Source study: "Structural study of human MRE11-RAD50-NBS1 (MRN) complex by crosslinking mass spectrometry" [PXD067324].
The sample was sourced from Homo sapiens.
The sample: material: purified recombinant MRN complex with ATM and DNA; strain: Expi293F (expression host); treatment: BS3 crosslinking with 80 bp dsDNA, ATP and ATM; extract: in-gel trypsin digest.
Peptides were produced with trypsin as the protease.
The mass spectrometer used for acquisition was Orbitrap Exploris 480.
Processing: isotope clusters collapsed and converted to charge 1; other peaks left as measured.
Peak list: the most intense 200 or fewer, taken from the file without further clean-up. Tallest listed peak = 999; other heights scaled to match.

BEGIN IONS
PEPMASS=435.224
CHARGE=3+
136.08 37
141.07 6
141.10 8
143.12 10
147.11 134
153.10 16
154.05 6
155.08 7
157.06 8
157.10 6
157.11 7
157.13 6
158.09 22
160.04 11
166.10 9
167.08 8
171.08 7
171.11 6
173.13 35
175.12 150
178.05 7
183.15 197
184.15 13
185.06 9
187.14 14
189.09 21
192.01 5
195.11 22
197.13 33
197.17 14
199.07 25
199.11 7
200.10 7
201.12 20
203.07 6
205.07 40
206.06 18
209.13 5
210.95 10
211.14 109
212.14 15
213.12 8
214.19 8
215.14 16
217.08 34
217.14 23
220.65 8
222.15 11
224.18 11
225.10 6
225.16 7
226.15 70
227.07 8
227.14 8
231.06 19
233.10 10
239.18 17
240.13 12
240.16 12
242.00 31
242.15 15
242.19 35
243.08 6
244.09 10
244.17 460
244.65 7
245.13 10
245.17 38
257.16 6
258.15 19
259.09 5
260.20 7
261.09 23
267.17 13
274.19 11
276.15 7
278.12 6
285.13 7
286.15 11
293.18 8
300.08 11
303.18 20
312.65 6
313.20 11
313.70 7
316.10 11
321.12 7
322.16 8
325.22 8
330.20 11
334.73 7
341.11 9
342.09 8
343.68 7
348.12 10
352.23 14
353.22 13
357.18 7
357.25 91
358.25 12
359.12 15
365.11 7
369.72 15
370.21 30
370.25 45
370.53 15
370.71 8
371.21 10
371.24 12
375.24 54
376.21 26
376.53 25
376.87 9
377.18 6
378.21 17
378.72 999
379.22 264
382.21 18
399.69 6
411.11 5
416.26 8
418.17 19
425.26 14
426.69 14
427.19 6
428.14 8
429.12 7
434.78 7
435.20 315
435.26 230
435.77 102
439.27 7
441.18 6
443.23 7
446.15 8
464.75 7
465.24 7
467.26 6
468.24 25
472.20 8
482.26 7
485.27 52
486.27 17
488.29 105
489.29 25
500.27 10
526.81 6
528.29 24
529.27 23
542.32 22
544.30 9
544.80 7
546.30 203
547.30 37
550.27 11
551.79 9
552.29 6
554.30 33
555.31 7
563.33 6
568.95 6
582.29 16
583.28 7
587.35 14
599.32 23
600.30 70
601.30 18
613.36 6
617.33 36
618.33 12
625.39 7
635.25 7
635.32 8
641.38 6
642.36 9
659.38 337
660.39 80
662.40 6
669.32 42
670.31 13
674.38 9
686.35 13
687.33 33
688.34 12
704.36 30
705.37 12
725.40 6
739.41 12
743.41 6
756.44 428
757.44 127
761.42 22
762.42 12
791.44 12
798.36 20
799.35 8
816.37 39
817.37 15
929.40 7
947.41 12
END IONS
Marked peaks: y1 = 147.11; a2 = 214.19; b2-H2O = 224.18; b2-NH3 = 225.16; y2-H2O = 226.15; y2-NH3 = 227.14; b2 = 242.19; y2 = 244.17; y4++ = 244.65; y2 isotope = 245.17; y6-H2O++ = 343.68; SEM internal = 348.12; b3-H2O = 352.23; b3-NH3 = 353.22; LQD internal = 357.18; y3 = 357.25; y3 isotope = 358.25; QDD internal = 359.12; b3 = 370.25; b7-H2O++ = 399.69; QDDS internal = 446.15; b4-H2O = 467.26; b4-NH3 = 468.24; LQDD internal = 472.20; b4 = 485.27; y4 = 488.29; y4 isotope = 489.29; b5-H2O = 582.29; b5-NH3 = 583.28; y5-H2O = 599.32; b5 = 600.30; b5 isotope = 601.30; y5 = 617.33; y5 isotope = 618.33; b6-H2O = 669.32; y6-H2O = 686.35; b6 = 687.33; b6 isotope = 688.34; y6 = 704.36; y6 isotope = 705.37; b7-H2O = 798.36; b7-NH3 = 799.35; b7 = 816.37; b7 isotope = 817.37; b8-H2O = 929.40; b8 = 947.41
Candidates: {"KLQDDSEMLPK": "99%"}
Mods: none
Chemical formula: C55H94N14O20S
Calculated mass: 1302.6490 Da
Share of listed intensity explained: 24%
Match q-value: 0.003
Observed mass: 1302.650 Da
Cleavage: one end was not made by the enzyme